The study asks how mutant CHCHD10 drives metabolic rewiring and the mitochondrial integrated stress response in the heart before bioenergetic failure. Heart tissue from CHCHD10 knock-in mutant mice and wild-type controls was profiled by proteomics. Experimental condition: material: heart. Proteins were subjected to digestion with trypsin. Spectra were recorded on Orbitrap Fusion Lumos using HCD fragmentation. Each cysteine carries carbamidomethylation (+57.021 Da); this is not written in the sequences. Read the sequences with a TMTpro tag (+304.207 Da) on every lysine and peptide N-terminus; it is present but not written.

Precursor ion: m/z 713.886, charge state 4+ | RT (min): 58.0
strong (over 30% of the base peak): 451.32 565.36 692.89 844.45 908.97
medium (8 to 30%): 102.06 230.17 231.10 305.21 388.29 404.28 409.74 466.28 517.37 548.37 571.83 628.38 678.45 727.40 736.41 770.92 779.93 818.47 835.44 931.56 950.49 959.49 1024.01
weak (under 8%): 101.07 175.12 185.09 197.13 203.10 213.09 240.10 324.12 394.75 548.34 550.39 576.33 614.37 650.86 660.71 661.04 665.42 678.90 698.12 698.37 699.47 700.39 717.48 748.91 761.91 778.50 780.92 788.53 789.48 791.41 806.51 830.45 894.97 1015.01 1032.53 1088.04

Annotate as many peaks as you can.
* 451.32 = y1
* 565.36 = y2
* 678.45 = y3
* 806.51 = y4
* 818.47 = b4
* 409.74 = b4^2
* 931.56 = b5
* 466.28 = b5^2
* 571.83 = b7^2
* 628.38 = b8^2
* 692.89 = b9^2
* 736.41 = b10^2
* 779.93 = b11^2
* 844.45 = b12^2
* 908.97 = b13^2
* 959.49 = b14^2
* 1024.01 = b15^2
* 1088.04 = b16^2
* 548.34 = y2-NH3
* 789.48 = y4-NH3
* 727.40 = b10-H2O^2
* 770.92 = b11-H2O^2
* 835.44 = b12-H2O^2
* 950.49 = b14-H2O^2
* 1015.01 = b15-H2O^2
* 203.10 = internal ET-CO
* 213.09 = internal ET-H2O
* 231.10 = internal ET
* 101.07 = immonium Q
* 102.06 = immonium E
* 305.21 = cleaved tag

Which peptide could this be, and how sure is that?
{"IREDLPNLESSEETEQINK": "very strong"}